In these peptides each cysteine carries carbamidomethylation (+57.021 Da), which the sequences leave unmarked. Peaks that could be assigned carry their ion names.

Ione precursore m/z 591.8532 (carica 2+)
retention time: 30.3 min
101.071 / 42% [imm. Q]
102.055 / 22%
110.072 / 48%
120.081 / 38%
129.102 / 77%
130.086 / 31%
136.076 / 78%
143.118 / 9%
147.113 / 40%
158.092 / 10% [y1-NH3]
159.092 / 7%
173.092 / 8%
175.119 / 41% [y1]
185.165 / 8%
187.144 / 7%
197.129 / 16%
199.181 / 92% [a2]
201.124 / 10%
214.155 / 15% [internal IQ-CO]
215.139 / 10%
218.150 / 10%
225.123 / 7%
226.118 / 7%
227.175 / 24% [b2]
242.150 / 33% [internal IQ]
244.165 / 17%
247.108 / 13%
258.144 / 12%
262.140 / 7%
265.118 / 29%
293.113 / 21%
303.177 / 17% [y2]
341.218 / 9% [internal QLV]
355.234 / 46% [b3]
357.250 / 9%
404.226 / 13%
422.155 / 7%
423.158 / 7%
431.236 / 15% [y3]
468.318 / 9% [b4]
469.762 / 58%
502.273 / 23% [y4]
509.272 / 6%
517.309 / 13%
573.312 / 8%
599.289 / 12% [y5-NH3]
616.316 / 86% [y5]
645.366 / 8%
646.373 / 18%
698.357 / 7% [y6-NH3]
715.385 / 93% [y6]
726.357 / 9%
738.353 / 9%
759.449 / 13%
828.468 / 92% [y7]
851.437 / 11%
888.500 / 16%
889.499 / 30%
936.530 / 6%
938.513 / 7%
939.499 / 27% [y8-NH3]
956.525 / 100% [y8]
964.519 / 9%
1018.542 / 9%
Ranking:
* LIQLVNAQQR: firm, 99%
Modified residues: none | Calculated monoisotopic mass: 1181.6881 Da | Cleavages seen: 8 of 9 | Precursor neutral mass: 1181.692 Da
Probable co-eluting peptide: YEELQITAGR (2+), giving b2 293.11, y4 404.23, b3 422.16, y5 517.31, y6 645.37

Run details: Digestion protease: trypsin. Tandem mass spectra were obtained on Q Exactive HF-X.